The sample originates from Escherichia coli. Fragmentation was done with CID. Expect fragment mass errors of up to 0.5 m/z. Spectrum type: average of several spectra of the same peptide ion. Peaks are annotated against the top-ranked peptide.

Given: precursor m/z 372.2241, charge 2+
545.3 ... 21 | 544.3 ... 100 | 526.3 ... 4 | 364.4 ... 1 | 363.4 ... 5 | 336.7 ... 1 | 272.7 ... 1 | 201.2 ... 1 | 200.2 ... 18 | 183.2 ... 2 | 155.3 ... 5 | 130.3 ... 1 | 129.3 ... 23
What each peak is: 129.3: y1-H2O, 200.2: b2, 363.4: prec-H2O++, 544.3: y5, 545.3: y5 13C
Leading candidate: AKPTQAK
Est. probability: 98%
Could also be: n/a
Chemical formula: C32H58N10O10
Monoisotopic mass: 742.4337 Da
Explained intensity: 91%
Organism: Escherichia coli